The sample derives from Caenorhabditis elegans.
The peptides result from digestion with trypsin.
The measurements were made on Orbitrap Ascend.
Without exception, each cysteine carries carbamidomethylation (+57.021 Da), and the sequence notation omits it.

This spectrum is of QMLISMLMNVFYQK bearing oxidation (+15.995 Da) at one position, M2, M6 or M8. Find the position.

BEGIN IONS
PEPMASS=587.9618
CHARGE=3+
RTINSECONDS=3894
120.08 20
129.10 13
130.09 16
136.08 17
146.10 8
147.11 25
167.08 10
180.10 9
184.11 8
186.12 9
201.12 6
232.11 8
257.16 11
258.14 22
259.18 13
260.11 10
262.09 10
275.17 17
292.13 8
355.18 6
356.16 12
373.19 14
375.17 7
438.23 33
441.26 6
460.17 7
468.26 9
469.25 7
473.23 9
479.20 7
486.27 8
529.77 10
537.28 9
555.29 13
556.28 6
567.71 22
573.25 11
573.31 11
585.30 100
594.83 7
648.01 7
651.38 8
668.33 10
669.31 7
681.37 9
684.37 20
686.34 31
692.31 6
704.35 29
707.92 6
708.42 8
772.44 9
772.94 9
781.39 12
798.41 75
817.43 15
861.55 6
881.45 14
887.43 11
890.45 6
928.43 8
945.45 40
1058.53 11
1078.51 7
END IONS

The site is M8, that is, QMLISMLM[+15.9949]NVFYQK. Evidence: b6 at 704.35, b7 at 817.43 and y7 at 945.45. Fits M8. Does not fit M6. There is a fit between b6 at 704.35, b7 at 817.43 and y7 at 945.45 and M8, and none between b6 at 704.35, b7 at 817.43 and y7 at 945.45 and M2.

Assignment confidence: 99%
Ions assigned: [(120.08, "imm. F"), (129.10, "y1-H2O"), (130.09, "y1-NH3"), (136.08, "imm. Y"), (147.11, "y1"), (201.12, "internal IS"), (232.11, "a2"), (257.16, "y2-H2O"), (258.14, "y2-NH3"), (260.11, "b2"), (262.09, "internal M[+15.9949]N"), (275.17, "y2"), (292.13, "internal YQ"), (355.18, "b3-H2O"), (356.16, "b3-NH3"), (373.19, "b3"), (375.17, "internal LM[+15.9949]N"), (438.23, "y3"), (468.26, "b4-H2O"), (469.25, "b4-NH3"), (473.23, "y7(2+)"), (479.20, "internal SMLM[+15.9949]"), (486.27, "b4"), (529.77, "y8(2+)"), (555.29, "b5-H2O"), (556.28, "b5-NH3"), (573.31, "b5"), (585.30, "y4"), (684.37, "y5"), (686.34, "b6-H2O"), (704.35, "b6"), (781.39, "y6-NH3"), (798.41, "y6"), (817.43, "b7"), (881.45, "y7-CH4SO"), (928.43, "y7-NH3"), (945.45, "y7"), (1058.53, "y8"), (1078.51, "b9")]